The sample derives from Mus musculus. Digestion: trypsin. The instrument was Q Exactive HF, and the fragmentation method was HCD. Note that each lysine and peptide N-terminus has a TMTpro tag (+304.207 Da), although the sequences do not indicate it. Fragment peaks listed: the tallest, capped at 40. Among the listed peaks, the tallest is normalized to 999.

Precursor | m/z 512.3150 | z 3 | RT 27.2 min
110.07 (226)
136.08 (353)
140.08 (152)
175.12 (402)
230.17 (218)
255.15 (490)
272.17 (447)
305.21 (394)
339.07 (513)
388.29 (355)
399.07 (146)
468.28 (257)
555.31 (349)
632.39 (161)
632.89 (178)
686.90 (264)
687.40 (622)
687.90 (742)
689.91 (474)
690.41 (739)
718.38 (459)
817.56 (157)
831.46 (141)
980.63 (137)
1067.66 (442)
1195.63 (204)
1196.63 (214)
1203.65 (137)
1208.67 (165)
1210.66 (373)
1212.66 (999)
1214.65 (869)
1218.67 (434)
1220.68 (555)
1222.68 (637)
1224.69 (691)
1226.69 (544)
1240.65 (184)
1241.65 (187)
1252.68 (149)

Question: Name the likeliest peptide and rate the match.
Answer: YSYLKPR
Confidence in the match: 99%

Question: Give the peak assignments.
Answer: y_1 (175.12), y_2 (272.17), y_4 (817.56), y_5 (980.63), y_6 (1067.66), b_1 (468.28), b_2 (555.31), b_3 (718.38), b_4 (831.46), b_5 2+ (632.39), y_2-NH3 (255.15), imm(Y) (136.08), intact tag (305.21), b_5 2+ M+1 (632.89)

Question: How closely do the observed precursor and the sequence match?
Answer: By calculation the m/z is 512.3128, which means an error of +4.4 ppm.

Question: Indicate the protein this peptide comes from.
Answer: ATP synthase F(0) complex subunit e, mitochondrial (Atp5me, Q06185), residues 30 to 36.

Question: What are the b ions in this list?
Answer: b1, b2, b3, b4 and b5.